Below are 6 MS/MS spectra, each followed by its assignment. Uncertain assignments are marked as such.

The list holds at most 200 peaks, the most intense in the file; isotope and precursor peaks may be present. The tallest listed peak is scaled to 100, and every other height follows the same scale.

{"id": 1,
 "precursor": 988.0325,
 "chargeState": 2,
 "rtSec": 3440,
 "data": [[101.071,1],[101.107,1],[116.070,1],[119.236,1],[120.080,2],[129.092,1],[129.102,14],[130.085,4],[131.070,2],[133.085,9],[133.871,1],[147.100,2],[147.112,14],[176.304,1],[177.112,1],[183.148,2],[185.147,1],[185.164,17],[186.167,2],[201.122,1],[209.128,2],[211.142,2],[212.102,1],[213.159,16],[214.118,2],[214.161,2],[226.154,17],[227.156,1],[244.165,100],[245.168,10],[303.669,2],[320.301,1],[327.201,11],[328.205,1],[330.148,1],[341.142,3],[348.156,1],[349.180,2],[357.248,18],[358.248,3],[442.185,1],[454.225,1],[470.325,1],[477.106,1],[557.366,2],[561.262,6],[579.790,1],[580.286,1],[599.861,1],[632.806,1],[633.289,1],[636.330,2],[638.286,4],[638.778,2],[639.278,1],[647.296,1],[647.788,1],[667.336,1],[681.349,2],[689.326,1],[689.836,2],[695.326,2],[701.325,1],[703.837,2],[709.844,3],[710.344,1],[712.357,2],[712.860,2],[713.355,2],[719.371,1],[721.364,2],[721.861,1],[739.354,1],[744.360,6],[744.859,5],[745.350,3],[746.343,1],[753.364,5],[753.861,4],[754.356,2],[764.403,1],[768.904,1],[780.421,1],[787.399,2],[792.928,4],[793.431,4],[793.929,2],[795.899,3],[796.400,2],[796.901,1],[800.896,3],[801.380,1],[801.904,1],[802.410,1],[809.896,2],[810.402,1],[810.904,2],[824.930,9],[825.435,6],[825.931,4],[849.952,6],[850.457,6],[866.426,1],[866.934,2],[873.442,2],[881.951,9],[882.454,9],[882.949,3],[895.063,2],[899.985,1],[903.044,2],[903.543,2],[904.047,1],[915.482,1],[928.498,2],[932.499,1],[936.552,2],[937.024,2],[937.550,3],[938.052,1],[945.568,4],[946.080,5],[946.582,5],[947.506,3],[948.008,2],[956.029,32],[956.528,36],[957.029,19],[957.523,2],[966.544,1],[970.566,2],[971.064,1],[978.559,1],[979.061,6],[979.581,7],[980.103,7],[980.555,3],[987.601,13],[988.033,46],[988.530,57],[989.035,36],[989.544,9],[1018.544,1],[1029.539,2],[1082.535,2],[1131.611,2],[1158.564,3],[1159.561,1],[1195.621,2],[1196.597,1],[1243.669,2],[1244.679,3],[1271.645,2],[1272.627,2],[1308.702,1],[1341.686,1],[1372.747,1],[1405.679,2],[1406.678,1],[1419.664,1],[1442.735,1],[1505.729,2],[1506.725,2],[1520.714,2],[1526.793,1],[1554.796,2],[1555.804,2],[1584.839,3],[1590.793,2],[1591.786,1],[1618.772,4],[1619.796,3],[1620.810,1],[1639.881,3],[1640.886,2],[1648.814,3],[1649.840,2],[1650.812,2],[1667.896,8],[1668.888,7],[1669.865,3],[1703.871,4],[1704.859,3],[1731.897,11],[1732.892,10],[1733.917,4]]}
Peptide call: LVNPDQLLNEIM[+15.9949]SILPK with a sodium ion in place of a proton (+21.982 Da); the site is not settled
Estimated confidence: highly likely
Organism: Homo sapiens
Peaks accounted for: y2 (244.165); precursor²⁺ 13C (988.530); precursor²⁺ (988.033); precursor-CH4SO²⁺ 13C (956.528); precursor²⁺ 13C2 (989.035); precursor-CH4SO²⁺ (956.029); precursor-CH4SO²⁺ 13C2 (957.029); y3 (357.248); y2-H2O (226.154); a2 (185.164); b2 (213.159); y1-H2O (129.102); y1 (147.112); b3 (327.201); b15 (1731.897); b15 13C (1732.892); y2 13C (245.168); y15²⁺ (881.951); y15²⁺ 13C (882.454); precursor²⁺ 13C3 (989.544); y14²⁺ (824.930); b15-CH4SO (1667.896); b15-CH4SO 13C (1668.888); y15-CH4SO²⁺ (849.952); y14²⁺ 13C (825.435); y15-CH4SO²⁺ 13C (850.457); y14-CH4SO²⁺ 13C (793.431); y14²⁺ 13C2 (825.931); y14-CH4SO²⁺ (792.928); y1-NH3 (130.085); y15²⁺ 13C2 (882.949); b10 (1158.564); int. PDQ (341.142); y3 13C (358.248); precursor-CH4SO²⁺ 13C3 (957.523); y14-CH4SO²⁺ 13C2 (793.929); y10 (1195.621); y5 (557.366); int. LP (211.142); int. PDQLLN (681.349); b2 13C (214.161); y9 (1082.535); int. VN (214.118); int. LP-CO (183.148); b13 (1505.729); a2 13C (186.167); b13 13C (1506.725); y15-NH3²⁺ (873.442); b11 (1271.645); a11 (1243.669); int. NP (212.102); int. PDQL (454.225); y9-CH4SO (1018.544); int. SI (201.122); imm K (101.107); y11 (1308.702); int. IM[+15.9949]S (348.156); b7 (780.421); b10 13C (1159.561); int. IM[+15.9949]S-H2O (330.148); b3 13C (328.205); b6 (667.336); y2-H2O 13C (227.156); y4 (470.325); imm Q (101.071)

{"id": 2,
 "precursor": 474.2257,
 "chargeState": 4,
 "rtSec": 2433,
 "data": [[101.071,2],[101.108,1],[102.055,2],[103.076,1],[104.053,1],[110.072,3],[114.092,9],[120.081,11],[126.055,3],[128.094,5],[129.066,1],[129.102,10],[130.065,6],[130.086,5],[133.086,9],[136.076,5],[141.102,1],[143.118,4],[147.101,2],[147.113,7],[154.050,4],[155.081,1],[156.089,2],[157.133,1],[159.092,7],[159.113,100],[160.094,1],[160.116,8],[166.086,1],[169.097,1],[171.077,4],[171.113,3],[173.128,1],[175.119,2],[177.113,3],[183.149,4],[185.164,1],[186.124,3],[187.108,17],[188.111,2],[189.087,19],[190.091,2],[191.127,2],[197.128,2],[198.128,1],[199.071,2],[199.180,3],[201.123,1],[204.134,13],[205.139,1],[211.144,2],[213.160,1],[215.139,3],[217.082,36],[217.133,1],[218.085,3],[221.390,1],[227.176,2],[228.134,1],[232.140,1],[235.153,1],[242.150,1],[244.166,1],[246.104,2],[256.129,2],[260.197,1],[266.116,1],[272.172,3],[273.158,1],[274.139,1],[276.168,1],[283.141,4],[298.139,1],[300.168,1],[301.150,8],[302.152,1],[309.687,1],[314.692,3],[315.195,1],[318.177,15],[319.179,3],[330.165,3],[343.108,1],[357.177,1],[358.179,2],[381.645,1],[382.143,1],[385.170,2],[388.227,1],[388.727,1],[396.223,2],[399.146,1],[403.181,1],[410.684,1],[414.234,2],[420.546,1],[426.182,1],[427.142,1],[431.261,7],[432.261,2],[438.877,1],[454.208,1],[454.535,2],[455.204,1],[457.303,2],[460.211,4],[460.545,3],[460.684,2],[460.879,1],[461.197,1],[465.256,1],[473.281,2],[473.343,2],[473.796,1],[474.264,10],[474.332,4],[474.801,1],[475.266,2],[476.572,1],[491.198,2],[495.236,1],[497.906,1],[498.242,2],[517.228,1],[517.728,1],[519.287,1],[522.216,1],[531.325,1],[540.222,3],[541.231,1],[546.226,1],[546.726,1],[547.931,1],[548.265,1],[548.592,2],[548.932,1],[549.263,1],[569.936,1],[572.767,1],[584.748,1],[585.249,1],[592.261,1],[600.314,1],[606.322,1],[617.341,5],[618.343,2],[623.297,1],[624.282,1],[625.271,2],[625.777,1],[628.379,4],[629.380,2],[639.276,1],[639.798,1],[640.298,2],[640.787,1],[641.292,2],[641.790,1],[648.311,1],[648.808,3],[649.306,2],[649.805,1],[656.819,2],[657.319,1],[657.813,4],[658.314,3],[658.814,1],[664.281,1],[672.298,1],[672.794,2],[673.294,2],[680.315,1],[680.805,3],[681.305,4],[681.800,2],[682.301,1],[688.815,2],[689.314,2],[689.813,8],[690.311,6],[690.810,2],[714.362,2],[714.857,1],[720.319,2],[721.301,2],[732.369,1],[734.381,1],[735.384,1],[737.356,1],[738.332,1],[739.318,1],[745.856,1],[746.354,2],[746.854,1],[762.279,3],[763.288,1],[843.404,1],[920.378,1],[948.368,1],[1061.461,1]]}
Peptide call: SVSELPIM[+15.9949]HQDWLNGK, carrying an aluminium ion in place of three protons (+23.958 Da) at an undetermined site
Estimated confidence: highly likely
Peaks accounted for: a2 (159.113); int. SE (217.082); int. SE-CO (189.087); b2 (187.108); y3 (318.177); y2 (204.134); y1-H2O (129.102); y3-NH3 (301.150); a2 13C (160.116); y11²⁺ (689.813); imm W (159.092); y1 (147.113); y4 (431.261); y11²⁺ 13C (690.311); y1-NH3 (130.086); y5 (617.341); y11³⁺ (460.211); int. LP-CO (183.149); y11-NH3²⁺ (681.305); y11-CH4SO²⁺ (657.813); y11-H2O²⁺ (680.805); y2-H2O (186.124); imm H (110.072); y3 13C (319.179); int. SEL (330.165); y11³⁺ 13C (460.545); y11-CH4SO²⁺ 13C (658.314); int. SE 13C (218.085); int. PIM[+15.9949]HQD[+23.9581] (762.279); y4 13C (432.261); b3-H2O (256.129); int. LP (211.144); y10²⁺ (641.292); int. PIM[+15.9949] (358.179); imm E (102.055); b4-H2O (385.170); y5 13C (618.343); imm Q (101.071); y11²⁺ 13C2 (690.810); b2 13C (188.111); y12³⁺ 13C (498.242); y4-NH3 (414.234); int. SE-H2O (199.071); y12²⁺ (746.354); int. SE-CO 13C (190.091); y9²⁺ (584.748); y2 13C (205.139); y11³⁺ 13C2 (460.879); y12³⁺ (497.906); y12²⁺ 13C (746.854); b3 (274.139); y5-NH3 (600.314); y9²⁺ 13C (585.249); int. PIM[+15.9949]H (495.236); int. LN (228.134); int. PIM[+15.9949]HQ (623.297); y10²⁺ 13C (641.790); b2-H2O (169.097); y12-H2O²⁺ (737.356); b4 (403.181); int. PIM[+15.9949]HQD[+23.9581] 13C (763.288); y11-CH4SO²⁺ 13C2 (658.814); b11²⁺ (639.276); y14³⁺ (569.936); imm W 13C (160.094); imm K (101.108); y3-NH3 13C (302.152); imm M (104.053); y3-H2O (300.168)

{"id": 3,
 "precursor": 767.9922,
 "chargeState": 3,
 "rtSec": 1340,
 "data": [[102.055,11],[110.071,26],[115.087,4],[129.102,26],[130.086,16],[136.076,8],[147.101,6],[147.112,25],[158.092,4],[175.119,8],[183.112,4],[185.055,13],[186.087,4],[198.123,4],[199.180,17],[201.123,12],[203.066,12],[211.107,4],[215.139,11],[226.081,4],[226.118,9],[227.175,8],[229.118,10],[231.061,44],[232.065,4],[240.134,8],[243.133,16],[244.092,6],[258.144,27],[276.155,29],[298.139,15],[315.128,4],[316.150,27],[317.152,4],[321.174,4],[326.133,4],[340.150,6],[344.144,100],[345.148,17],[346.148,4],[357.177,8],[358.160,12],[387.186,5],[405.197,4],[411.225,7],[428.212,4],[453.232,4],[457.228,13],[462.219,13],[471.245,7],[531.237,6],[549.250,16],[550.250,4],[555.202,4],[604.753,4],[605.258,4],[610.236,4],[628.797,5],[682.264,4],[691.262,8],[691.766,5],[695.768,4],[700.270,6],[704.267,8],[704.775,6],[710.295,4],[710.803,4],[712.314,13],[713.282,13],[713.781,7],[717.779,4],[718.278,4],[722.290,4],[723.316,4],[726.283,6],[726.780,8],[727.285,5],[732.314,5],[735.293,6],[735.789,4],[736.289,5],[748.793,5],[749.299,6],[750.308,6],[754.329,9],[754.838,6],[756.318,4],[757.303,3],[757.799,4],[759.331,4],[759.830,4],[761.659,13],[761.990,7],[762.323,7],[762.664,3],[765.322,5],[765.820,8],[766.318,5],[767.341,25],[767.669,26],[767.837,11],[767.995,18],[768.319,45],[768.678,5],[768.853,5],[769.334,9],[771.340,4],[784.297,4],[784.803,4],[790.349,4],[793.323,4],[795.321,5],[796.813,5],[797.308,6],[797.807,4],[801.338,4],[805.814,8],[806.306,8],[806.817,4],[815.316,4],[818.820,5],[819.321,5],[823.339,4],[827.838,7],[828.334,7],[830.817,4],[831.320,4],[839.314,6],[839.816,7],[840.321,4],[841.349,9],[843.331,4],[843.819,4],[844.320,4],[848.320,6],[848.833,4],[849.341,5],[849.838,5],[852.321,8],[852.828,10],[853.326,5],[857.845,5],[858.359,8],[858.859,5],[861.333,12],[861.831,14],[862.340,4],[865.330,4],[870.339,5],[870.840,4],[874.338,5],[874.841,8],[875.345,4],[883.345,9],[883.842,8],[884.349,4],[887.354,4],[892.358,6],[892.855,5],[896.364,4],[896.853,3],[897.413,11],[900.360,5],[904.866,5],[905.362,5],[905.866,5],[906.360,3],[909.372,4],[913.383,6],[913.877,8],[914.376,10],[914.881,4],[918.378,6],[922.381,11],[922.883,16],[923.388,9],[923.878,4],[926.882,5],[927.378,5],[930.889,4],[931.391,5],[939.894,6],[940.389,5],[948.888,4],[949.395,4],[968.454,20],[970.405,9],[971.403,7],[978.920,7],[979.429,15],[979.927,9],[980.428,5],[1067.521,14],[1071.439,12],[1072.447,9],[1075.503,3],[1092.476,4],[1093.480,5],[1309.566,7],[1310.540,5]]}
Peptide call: DDIIENAPTTHTEEYSGEEK, carrying an aluminium ion in place of three protons (+23.958 Da) at an undetermined site
Estimated confidence: highly likely
Organism: Homo sapiens
Peaks accounted for: b3 (344.144); b2 (231.061); y2 (276.155); y2-H2O (258.144); a3 (316.150); imm H (110.071); y1-H2O (129.102); y1 (147.112); b3 13C (345.148); int. II-CO (199.180); y5 (549.250); y1-NH3 (130.086); b4 (457.228); y4 (462.219); y6 (712.314); a2 (203.066); int. DI-CO (201.123); y9 (1071.439); imm E (102.055); int. DI (229.118); y8 (970.405); y13²⁺ (754.329); y9 13C (1072.447); y7 (841.349); imm Y (136.076); int. II (227.175); y8 13C (971.403); y5-H2O (531.237); y13²⁺ 13C (754.838); b8 (892.358); y3-H2O (387.186); y10²⁺ (604.753); y3 (405.197); int. NA (186.087); y5 13C (550.250); y10²⁺ 13C (605.258); int. NA-CO (158.092); b2 13C (232.065); y7-H2O (823.339); b3-H2O (326.133); b3 13C2 (346.148); a3 13C (317.152)

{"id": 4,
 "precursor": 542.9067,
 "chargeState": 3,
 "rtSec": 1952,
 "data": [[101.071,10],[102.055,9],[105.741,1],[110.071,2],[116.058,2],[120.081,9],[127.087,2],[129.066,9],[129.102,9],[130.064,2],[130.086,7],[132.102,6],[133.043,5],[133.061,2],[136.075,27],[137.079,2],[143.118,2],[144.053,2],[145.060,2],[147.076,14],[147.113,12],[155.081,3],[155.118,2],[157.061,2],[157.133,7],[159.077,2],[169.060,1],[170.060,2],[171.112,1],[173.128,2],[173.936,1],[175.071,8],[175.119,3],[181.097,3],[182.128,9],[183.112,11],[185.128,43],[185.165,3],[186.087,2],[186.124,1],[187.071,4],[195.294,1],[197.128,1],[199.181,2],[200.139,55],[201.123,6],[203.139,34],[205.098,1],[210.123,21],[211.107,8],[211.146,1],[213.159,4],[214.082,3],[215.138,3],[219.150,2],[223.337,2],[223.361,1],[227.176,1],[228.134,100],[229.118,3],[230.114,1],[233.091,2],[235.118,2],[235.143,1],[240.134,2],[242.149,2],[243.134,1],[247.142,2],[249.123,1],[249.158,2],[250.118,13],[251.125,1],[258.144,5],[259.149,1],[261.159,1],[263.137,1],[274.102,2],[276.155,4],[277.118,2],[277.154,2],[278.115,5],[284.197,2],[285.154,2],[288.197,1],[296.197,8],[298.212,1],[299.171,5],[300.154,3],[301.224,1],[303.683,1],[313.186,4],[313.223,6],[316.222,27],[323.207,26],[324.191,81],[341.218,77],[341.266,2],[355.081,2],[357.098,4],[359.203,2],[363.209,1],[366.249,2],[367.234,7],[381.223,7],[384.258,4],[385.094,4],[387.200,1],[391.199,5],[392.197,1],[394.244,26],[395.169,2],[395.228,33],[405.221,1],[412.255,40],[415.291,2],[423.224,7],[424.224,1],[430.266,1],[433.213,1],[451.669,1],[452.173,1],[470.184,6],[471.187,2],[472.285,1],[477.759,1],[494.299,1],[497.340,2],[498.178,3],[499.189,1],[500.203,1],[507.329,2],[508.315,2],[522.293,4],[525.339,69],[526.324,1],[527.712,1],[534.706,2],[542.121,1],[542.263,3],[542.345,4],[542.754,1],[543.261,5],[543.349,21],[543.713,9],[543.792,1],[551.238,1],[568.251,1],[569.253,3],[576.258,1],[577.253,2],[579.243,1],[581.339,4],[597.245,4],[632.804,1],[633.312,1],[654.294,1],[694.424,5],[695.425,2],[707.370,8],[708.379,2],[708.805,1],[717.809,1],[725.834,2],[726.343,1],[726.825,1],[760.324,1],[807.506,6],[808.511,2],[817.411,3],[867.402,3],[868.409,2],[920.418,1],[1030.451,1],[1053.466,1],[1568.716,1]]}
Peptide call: SSGEIVYC[+57.0215]GQVFEK plus an aluminium ion in place of three protons (+23.958 Da), site not determined
Estimated confidence: about even
Peaks accounted for: imm Y (136.075); a2 (147.076); y1 (147.113); imm Q (101.071); y1-H2O (129.102); imm F (120.081); imm E (102.055); y6 (707.370); b2 (175.071); y1-NH3 (130.086); y3 (423.224); a5 (470.184); y2-H2O (258.144); imm C(cam) (133.043); y4 (522.293); b4 (385.094); b6 (597.245); y2 (276.155); a4 (357.098); a6 (569.253); b5 (498.178); y7 (867.402); b3-H2O (214.082); y6 13C (708.379); imm Y 13C (137.079); b2-H2O (157.061); a5 13C (471.187); y7 13C (868.409); y12²⁺ (726.825); y2-H2O 13C (259.149); y3 13C (424.224)

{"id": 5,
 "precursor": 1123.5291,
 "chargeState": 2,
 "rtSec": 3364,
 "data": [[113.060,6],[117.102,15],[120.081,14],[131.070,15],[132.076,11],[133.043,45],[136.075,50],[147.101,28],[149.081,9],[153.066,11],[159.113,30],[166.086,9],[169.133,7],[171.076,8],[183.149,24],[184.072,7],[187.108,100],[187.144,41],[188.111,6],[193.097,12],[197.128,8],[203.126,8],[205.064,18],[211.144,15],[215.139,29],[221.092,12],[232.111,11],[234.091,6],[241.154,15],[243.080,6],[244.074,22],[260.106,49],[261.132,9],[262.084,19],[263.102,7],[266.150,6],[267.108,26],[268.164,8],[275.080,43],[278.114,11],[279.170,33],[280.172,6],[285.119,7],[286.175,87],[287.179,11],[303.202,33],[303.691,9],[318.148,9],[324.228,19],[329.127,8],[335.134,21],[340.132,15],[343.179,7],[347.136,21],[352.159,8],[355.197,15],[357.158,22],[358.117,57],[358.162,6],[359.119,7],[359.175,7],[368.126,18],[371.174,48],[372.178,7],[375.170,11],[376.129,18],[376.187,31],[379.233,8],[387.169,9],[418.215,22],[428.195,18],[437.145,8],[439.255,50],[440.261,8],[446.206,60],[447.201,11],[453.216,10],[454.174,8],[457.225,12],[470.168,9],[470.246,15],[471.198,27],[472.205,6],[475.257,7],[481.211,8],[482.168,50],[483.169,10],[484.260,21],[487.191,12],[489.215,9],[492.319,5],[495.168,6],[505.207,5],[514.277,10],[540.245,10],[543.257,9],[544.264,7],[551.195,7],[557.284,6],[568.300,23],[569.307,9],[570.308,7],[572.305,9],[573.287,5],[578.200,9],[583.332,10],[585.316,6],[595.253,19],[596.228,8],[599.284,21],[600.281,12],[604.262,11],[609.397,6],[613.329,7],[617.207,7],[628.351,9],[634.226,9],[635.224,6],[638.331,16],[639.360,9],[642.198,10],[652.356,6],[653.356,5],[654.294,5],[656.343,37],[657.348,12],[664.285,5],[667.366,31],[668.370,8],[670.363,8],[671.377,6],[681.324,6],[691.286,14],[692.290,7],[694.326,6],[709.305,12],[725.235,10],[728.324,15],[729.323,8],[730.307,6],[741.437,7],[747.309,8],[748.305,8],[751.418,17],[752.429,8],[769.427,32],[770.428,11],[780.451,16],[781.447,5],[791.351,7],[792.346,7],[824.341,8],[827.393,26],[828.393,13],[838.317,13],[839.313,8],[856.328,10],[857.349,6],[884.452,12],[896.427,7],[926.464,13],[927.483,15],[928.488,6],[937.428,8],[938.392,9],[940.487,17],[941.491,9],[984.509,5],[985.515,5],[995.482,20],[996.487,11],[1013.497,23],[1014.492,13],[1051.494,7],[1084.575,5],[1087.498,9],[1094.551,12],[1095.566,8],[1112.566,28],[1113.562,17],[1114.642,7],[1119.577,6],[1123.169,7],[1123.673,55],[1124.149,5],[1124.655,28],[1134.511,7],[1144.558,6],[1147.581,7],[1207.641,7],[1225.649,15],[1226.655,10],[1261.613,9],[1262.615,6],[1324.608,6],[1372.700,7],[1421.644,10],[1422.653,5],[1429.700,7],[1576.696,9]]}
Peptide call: SVVC[+57.0215]PILDEVIM[+15.9949]GYNC[+57.0215]TIF
Estimated confidence: almost certain
Error: -1.4 ppm; Organism: Homo sapiens; Specificity: one end was not made by the enzyme
Peaks accounted for: b2 (187.108); b3 (286.175); b4 (446.206); int. NC[+57.0215]T-H2O (358.117); int. PILD (439.255); int. M[+15.9949]GYN (482.168); imm Y (136.075); int. C[+57.0215]PI (371.174); imm C(cam) (133.043); b6 (656.343); y2 (279.170); b7 (769.427); int. PILDEV (667.366); a2 (159.113); b10 (1112.566); int. PILDE (568.300); b9 (1013.497); int. VC[+57.0215]P (357.158); int. GYN (335.134); int. C[+57.0215]PIL (484.260); b9-H2O (995.482); int. PIL (324.228); int. NC[+57.0215]T (376.129); int. M[+15.9949]GY (368.126); b4-H2O (428.195); b10 13C (1113.562); b7-H2O (751.418); b6-H2O (638.331); int. VC[+57.0215]PI (470.246); b11 (1225.649); imm F (120.081); b9 13C (1014.492); b8 (884.452); int. LDEV (457.225); b6 13C (657.348); b10-H2O (1094.551); b3 13C (287.179); b9-H2O 13C (996.487); int. C[+57.0215]TI (375.170); b7 13C (770.428); y4 (540.245); b11 13C (1226.655); int. M[+15.9949]GYN 13C (483.169); b5 (543.257); y1 (166.086); int. NC[+57.0215]TI (489.215); int. IM[+15.9949]G (318.148); int. PILDE 13C (569.307); a6 (628.351); int. IM[+15.9949]GY (481.211); int. PILDEV 13C (668.370); int. PILD 13C (440.261); b3-H2O (268.164); b13 (1429.700); int. NC[+57.0215]T-H2O 13C (359.119); b5 13C (544.264); b11-H2O (1207.641); int. C[+57.0215]PI 13C (372.178); int. VVC[+57.0215] (359.175); int. GYNC[+57.0215] (495.168); b2 13C (188.111); y2 13C (280.172); y7-NH3 (857.349); int. LDE (358.162); a10 (1084.575); y5 (654.294)

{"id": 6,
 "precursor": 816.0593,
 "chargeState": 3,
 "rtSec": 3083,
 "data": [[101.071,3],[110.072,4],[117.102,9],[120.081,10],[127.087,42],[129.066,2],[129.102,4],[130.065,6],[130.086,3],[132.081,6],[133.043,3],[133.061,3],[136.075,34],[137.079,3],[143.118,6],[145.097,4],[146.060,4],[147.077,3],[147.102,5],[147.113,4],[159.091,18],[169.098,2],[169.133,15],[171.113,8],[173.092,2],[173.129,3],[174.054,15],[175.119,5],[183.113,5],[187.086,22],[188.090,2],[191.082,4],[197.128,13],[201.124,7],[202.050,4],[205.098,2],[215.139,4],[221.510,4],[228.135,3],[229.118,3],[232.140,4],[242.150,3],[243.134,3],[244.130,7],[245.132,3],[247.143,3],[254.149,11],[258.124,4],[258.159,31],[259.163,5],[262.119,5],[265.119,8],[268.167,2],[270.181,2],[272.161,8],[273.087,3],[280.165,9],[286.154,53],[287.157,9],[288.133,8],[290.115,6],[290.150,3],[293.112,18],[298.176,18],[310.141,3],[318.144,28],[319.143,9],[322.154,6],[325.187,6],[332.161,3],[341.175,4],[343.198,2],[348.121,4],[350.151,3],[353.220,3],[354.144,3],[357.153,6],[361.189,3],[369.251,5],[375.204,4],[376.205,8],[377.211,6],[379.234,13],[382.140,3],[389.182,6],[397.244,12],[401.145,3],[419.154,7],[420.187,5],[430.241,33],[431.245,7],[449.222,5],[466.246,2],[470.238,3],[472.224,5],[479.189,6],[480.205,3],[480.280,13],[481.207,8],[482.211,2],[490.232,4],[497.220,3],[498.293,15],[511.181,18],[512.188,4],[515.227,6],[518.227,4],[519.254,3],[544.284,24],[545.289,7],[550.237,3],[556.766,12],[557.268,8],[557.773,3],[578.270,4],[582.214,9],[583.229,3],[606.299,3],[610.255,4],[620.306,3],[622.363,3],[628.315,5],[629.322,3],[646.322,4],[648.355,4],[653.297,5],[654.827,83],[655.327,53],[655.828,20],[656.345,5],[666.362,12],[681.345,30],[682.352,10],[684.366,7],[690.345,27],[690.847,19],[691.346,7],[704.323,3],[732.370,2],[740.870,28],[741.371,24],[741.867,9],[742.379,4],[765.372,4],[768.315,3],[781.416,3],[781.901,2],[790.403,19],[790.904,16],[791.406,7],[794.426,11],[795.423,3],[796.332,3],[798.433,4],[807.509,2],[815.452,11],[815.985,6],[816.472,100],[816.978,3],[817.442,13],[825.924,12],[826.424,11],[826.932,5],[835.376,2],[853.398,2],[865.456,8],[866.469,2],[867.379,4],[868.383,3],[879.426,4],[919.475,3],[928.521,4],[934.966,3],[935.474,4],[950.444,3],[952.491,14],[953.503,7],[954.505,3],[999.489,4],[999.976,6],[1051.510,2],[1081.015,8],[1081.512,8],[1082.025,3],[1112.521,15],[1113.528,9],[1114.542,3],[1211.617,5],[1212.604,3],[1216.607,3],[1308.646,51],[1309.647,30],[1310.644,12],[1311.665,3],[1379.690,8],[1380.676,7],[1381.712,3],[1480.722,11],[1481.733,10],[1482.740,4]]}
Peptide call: VWYEW[+31.9898]AVTAPVC[+57.0215]SAIHNPTGR
Estimated confidence: more likely than not
Close rivals: VW[+31.9898]YEWAVTAPVC[+57.0215]SAIHNPTGR - less likely
Organism: Homo sapiens
Peaks accounted for for the leading candidate: y12²⁺ (654.827); y12²⁺ 13C (655.327); b2 (286.154); y12 (1308.646); imm Y (136.075); y4 (430.241); a2 (258.159); y12 13C (1309.647); y6 (681.345); y14²⁺ (740.870); y13²⁺ (690.345); y5 (544.284); y14²⁺ 13C (741.371); y12²⁺ 13C2 (655.828); y15²⁺ (790.403); y13²⁺ 13C (690.847); int. YE (293.112); int. YEW[+31.9898] (511.181); imm W (159.091); y15²⁺ 13C (790.904); int. PV-CO (169.133); y10 (1112.521); y9 (952.491); int. PV (197.128); y12 13C2 (1310.644); y10²⁺ (556.766); y16²⁺ (825.924); y16²⁺ 13C (826.424); y14 (1480.722); y7 (794.426); int. AVT-H2O (254.149); y6 13C (682.352); y14 13C (1481.733); y14²⁺ 13C2 (741.867); b2 13C (287.157); y10 13C (1113.528); int. YE-CO (265.119); y10²⁺ 13C (557.268); int. AVT (272.161); y13 (1379.690); int. AV (171.113); y19²⁺ (1081.015); y8 (865.456); y19²⁺ 13C (1081.512); int. EW[+31.9898]A (419.154); y9 13C (953.503); y15²⁺ 13C2 (791.406); y4 13C (431.245); y13²⁺ 13C2 (691.346); y5 13C (545.289); int. VT (201.124); int. W[+31.9898]A (290.115); int. PVC[+57.0215]SA (515.227); int. W[+31.9898]AV (389.182); int. AV-CO (143.118); int. WY-CO (322.154); int. WYE (479.189); y1 (175.119); a2 13C (259.163); b3 (449.222); int. VT-H2O (183.113); int. PVC[+57.0215]SAI (628.315); y16²⁺ 13C2 (826.932); int. W[+31.9898]A-CO (262.119); int. W[+31.9898]AVT (490.232); y6²⁺ (341.175); imm H (110.072); int. EW[+31.9898] (348.121); int. YEW[+31.9898] 13C (512.188); y18²⁺ (999.489); b6 (867.379); int. TA-CO (145.097); y2 (232.140); y9-NH3 (935.474); y14 13C2 (1482.740); int. EW[+31.9898]AV (518.227); y12-NH3²⁺ (646.322); int. WY (350.151); y10 13C2 (1114.542); int. VT-CO (173.129); int. EW[+31.9898]A-H2O (401.145); y10²⁺ 13C2 (557.773); y17²⁺ (934.966); imm C(cam) (133.043); b5 (796.332); y9 13C2 (954.505); y7 13C (795.423); imm Y 13C (137.079); int. PVC[+57.0215]SAI 13C (629.322); y11²⁺ (606.299); b6 13C (868.383); int. AVTA (343.198); int. AP (169.098); int. APV (268.167); int. TA (173.092); y15-NH3²⁺ (781.901)

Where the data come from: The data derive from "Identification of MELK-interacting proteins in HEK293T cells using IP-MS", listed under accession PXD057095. Derived from Homo sapiens. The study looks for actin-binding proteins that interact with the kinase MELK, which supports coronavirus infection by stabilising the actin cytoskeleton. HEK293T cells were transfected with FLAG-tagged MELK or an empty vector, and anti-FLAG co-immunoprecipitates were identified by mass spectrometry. Sample conditions: strain: HEK293T; material: cell lysate; extract: anti-FLAG immunoprecipitate, 3×FLAG peptide eluate; time: 48 h after transfection. Enzyme used for proteolysis: trypsin. Spectra were acquired by HCD fragmentation; the instrument was Q Exactive HF.